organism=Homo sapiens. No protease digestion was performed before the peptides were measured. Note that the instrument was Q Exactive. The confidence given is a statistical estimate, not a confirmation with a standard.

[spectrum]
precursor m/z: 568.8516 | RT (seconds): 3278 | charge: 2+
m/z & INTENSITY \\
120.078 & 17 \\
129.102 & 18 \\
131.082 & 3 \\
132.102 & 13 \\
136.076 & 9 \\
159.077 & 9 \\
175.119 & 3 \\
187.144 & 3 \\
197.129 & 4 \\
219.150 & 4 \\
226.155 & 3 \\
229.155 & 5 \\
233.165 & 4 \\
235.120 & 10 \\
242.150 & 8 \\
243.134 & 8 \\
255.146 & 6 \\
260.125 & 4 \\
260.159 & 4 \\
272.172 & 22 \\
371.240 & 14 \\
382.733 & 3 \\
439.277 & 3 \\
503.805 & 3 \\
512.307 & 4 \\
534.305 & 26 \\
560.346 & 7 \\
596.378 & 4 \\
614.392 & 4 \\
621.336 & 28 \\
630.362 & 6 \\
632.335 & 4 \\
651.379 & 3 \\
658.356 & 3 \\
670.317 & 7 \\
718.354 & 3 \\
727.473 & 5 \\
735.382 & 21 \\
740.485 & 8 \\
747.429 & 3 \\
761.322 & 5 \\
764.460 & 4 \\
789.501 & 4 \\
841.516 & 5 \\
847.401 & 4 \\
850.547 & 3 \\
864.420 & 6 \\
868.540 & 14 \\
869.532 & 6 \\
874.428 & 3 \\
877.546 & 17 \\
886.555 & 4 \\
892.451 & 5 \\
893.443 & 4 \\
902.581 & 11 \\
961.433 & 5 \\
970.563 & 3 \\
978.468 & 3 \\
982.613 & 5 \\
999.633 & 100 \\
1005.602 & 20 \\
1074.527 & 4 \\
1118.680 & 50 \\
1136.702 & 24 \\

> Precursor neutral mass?
1135.689 Da, which is the difference m/z − 1.00728 multiplied by 2.

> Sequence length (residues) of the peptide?
9 residues long.

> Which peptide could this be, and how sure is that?
HPLRFILQL
How sure: 99%
Lower-ranked matches: -

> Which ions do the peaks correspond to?
132.10	y1
260.16	y2
789.50	y6
902.58	y7
999.63	y8
235.12	b2
651.38	b5
764.46	b6
382.73	b6^2
877.55	b7
439.28	b7^2
1005.60	b8
242.15	y2-H2O
243.13	y2-NH3
982.61	y8-NH3
747.43	b6-NH3
560.35	p-NH3^2
1136.70	p
740.49	int PLRFIL
120.08	F immonium